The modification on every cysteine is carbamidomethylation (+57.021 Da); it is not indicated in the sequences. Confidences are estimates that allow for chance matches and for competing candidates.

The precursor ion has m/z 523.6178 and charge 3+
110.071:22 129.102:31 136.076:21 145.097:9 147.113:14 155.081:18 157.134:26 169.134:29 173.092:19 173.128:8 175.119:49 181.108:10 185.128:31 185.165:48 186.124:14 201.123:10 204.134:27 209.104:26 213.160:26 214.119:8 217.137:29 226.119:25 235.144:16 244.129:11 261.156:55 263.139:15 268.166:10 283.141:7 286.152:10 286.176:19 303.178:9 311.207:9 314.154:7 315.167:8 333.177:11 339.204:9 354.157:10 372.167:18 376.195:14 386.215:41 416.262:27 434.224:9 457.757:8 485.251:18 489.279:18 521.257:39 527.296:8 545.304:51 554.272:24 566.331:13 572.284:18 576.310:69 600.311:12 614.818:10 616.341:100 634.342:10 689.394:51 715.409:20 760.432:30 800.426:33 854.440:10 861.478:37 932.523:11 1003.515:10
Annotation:
| m/z | ion |
|---|---|
| 175.119 | y1 |
| 303.178 | y2 |
| 416.262 | y3 |
| 545.304 | y4 |
| 616.341 | y5 |
| 715.409 | y6 |
| 1003.515 | y9 |
| 614.818 | y12²⁺ |
| 213.160 | b2 |
| 566.331 | b7 |
| 854.440 | b10 |
| 286.152 | y2-NH3 |
| 527.296 | y4-H2O |
| 185.165 | a2 |
| 226.119 | internal-AGP |
| 283.141 | internal-AGPG |
| 339.204 | internal-LAGP |
Leading candidate: VLAGPGASSNVAELQR
Estimated confidence: 99%
Molecular formula: C66H113N21O23
Monoisotopic mass: 1567.8318 Da
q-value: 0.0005
Measured neutral mass: 1567.832 Da
Residues whose order the peaks leave open: V1-L2, A3-G4, P5-A7, S8-N10
Likely also present: LATALSLSNR, charge 2, m/z 523.30; its peaks: b2 185.128, b3 286.176, y3 376.195, y4 489.279, y5 576.310, y6 689.394, y7 760.432, y8 861.478, y9 932.523

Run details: The digestion used trypsin. MS instrument: Q Exactive.